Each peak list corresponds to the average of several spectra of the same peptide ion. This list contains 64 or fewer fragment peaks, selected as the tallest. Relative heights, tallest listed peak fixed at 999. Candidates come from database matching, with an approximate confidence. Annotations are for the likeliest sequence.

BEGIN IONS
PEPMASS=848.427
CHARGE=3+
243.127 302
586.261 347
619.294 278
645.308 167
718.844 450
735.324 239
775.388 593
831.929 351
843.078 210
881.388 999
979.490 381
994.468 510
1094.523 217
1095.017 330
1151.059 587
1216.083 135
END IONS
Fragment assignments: {"881.388": "y7", "775.388": "b14^2", "1151.059": "y20^2", "994.468": "y8", "718.844": "b13^2", "979.490": "y17^2", "831.929": "b15^2", "586.261": "b5", "1095.017": "y19^2 isotope", "243.127": "b2", "619.294": "y5", "1094.523": "y19^2", "645.308": "b12^2"}
Interpretation: IEIDDPGVHAIEFLIFDETQNK (confidence 0.90)
Modifications: none | Intensity explained: 90% | Cleavages seen: 8 of 21 | Stretches of unproven order: I1-E2, P6-E12, F16-D17, E18-K22

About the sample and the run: The sample was prepared from Zea mays. The spectra were recorded with CID fragmentation.